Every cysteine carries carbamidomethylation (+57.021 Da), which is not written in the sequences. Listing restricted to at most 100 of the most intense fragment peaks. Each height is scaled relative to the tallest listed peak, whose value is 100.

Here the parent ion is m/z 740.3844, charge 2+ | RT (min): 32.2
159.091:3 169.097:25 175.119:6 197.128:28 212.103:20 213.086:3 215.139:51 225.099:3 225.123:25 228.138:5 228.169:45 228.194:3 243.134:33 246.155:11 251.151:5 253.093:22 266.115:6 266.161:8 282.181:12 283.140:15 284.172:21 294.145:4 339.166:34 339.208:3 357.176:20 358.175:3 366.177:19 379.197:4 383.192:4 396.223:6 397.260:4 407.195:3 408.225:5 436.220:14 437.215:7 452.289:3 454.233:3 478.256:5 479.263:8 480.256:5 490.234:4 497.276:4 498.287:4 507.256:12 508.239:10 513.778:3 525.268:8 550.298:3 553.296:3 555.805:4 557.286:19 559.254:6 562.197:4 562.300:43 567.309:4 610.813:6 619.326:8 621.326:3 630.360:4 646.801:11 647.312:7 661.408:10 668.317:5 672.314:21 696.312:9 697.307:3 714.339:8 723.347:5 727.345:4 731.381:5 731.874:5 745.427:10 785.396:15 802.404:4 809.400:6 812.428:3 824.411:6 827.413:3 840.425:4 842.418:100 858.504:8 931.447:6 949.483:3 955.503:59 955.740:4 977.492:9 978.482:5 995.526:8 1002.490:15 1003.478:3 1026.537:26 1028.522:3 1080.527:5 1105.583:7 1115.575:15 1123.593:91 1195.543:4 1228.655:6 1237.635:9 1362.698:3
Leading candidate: ELNPALGIDCLHK
How sure: confident, 99%
Formula: C64H106N18O20S
Monoisotopic mass: 1478.7551 Da
Error: -0.6 ppm
Cleavages seen: 10 of 12
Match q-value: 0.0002
Measured neutral mass: 1478.754 Da
Residues the ladder does not order: E1-L2, H12-K13
Annotation:
int PA	169.097
int NP	212.103
a2	215.139
b2-H2O	225.123
b2	243.134
int LH	251.151
y2-H2O	266.161
int PAL	282.181
int NPA	283.140
y2	284.172
b3-H2O	339.166
b3	357.176
int LNPA	396.223
y3	397.260
b4-H2O	436.220
int PALGI	452.289
b4	454.233
y8++	478.256
b5-H2O	507.256
b5-NH3	508.239
y9++	513.778
b5	525.268
y10-H2O++	553.296
y4	557.286
y10++	562.300
int PALGID	567.309
y11-NH3++	610.813
y11++	619.326
b6-NH3	621.326
y5	672.314
prec-H2O++	731.381
prec-NH3++	731.874
y6	785.396
y7-H2O	824.411
y7	842.418
y8	955.503
y9	1026.537
y10-H2O	1105.583
y10	1123.593
y11	1237.635

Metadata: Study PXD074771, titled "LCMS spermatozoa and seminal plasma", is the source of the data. This one is from Equus caballus. Recorded for this sample: material: spermatozoa (semen pellet). Proteolysis was carried out with trypsin. Acquired on Q Exactive HF with HCD.